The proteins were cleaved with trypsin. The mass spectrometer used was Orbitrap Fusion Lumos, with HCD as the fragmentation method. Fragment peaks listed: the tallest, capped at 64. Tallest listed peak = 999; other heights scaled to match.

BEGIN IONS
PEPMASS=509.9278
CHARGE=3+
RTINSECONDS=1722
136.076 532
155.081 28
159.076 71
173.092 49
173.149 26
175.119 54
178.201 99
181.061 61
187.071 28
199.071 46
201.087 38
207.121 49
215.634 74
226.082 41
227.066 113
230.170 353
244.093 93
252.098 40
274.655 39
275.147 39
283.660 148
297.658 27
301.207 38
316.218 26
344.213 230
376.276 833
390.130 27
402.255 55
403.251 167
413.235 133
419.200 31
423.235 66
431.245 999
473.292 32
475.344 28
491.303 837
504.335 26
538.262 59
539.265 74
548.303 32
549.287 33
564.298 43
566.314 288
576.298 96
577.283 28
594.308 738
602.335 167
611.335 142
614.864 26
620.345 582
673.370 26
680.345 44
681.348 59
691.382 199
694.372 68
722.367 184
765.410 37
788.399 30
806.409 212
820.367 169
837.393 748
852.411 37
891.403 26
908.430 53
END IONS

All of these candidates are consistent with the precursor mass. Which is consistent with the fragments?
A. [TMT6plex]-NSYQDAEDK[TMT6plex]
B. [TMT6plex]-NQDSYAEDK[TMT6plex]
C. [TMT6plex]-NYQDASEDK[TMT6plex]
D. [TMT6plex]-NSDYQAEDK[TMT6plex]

A, that is, [TMT6plex]-NSYQDAEDK[TMT6plex].

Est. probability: 0.99
Identified fragments: 376.28 y1, 491.30 y2, 620.35 y3, 691.38 y4, 806.41 y5, 344.21 b1, 431.25 b2, 594.31 b3, 722.37 b4, 837.39 b5, 908.43 b6, 473.29 y2-H2O, 602.34 y3-H2O, 673.37 y4-H2O, 788.40 y5-H2O, 413.24 b2-H2O, 576.30 b3-H2O, 577.28 b3-NH3, 820.37 b5-NH3, 891.40 b6-NH3, 316.22 a1, 403.25 a2, 566.31 a3, 694.37 a4, 159.08 int(DA-CO), 173.09 int(AE-CO), 187.07 int(DA), 201.09 int(AE), 244.09 int(QD), 136.08 immonium Y, 230.17 tag ion